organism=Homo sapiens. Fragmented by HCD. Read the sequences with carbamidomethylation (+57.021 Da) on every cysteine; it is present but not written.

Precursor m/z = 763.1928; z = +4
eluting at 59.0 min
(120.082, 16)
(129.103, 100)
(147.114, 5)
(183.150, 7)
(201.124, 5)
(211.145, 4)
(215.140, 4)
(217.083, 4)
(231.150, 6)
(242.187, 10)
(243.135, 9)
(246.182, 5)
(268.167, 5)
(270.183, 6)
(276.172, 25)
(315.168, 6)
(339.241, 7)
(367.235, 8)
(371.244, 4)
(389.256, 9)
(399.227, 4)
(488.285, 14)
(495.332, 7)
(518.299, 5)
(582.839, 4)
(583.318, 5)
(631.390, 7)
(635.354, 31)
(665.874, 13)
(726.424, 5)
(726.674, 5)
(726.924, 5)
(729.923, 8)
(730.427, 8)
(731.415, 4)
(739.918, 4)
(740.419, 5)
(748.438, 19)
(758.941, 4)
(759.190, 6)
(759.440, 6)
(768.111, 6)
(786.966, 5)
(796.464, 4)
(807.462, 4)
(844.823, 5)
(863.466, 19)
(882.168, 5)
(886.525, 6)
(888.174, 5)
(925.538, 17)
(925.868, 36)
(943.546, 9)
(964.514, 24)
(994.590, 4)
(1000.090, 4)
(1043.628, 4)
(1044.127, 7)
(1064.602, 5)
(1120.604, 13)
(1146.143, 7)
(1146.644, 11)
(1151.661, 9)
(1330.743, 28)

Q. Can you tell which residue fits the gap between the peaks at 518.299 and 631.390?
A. A gap of 113.091 fits leucine or isoleucine (L/I), residue mass 113.084.

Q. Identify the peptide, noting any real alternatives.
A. FKLEIKYELNSLLKPLGVTDLFNQVK - very high

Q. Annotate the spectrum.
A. 147.114 [y1] | 246.182 [y2] | 488.285 [y4] | 635.354 [y5] | 748.438 [y6] | 863.466 [y7] | 964.514 [y8] | 1120.604 [y10] | 1330.743 [y12] | 665.874 [y12²⁺] | 729.923 [y13²⁺] | 886.525 [y16²⁺] | 943.546 [y17²⁺] | 1000.090 [y18²⁺] | 1064.602 [y19²⁺] | 1146.143 [y20²⁺] | 844.823 [y22³⁺] | 925.538 [y24³⁺] | 726.424 [y25⁴⁺] | 276.172 [b2] | 389.256 [b3] | 518.299 [b4] | 631.390 [b5] | 582.839 [b9²⁺] | 739.918 [b12²⁺] | 796.464 [b13²⁺] | 1043.628 [b18²⁺] | 1151.661 [b20²⁺] | 768.111 [b20³⁺] | 129.103 [y1-H2O] | 731.415 [y6-NH3] | 371.244 [b3-H2O] | 758.941 [prec-NH3⁴⁺] | 183.150 [internal-PL-CO] | 201.124 [internal-SL] | 211.145 [internal-PL] | 215.140 [internal-LE-CO] | 217.083 [internal-TD] | 242.187 [internal-KL] | 243.135 [internal-LE] | 268.167 [internal-PLG] | 270.183 [internal-LGV] | 315.168 [internal-LNS] | 339.241 [internal-LKP] | 367.235 [internal-PLGV] | 120.082 [immonium F] | 726.674 [y25⁴⁺ M+1] | 726.924 [y25⁴⁺ M+2] | 730.427 [y13²⁺ M+1] | 740.419 [b12²⁺ M+1] | 759.190 [prec-NH3⁴⁺ M+1] | 759.440 [prec-NH3⁴⁺ M+2] | 925.868 [y24³⁺ M+1] | 1044.127 [b18²⁺ M+1] | 1146.644 [y20²⁺ M+1]